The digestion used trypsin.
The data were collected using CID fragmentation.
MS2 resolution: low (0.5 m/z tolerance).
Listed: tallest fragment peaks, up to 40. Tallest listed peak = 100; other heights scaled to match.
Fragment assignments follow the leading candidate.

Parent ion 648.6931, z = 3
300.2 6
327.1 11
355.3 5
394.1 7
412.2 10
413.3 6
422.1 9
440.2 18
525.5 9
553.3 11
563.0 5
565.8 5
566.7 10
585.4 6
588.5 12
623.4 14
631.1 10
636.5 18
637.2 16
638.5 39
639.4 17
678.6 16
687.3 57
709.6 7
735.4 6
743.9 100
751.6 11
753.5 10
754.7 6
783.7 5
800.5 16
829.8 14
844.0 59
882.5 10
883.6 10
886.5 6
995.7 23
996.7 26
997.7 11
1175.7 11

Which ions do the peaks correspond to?
y5 = 638.5 | y6 +I = 751.6 | y9++ +DK[Label:13C(6)15N(2)]Q = 565.8 | y10++ +D = 623.4 | y11++ +Q = 687.3 | y12++ +L = 743.9 | y13++ +L = 800.5 | y14++ +S = 844.0 | y14+++ = 563.0 | b3-H2O = 327.1 | b5-H2O = 553.3 | b10-H2O++ = 588.5 | b12-H2O++ = 709.6 | b15-H2O++ = 886.5 | b4-H2O or y7++ = 440.2 | y5 13C = 639.4

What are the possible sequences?
EQSLLQDDK[Label:13C(6)15N(2)]QIEQIIK[Label:13C(6)15N(2)] (prob. 99%)

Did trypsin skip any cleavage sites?
None were missed.

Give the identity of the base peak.
Ion: y12++. m/z: 743.9. Corresponds to the last 12 residues (LQDDKQIEQIIK), charge 2+.

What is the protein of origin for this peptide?
Uncharacterized protein SAV1409 (SAV1409, Q99U78), residues 183 to 198.

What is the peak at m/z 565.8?
The m/z 565.8 peak is y9++, meaning the last 9 residues (DKQIEQIIK), charge 2+.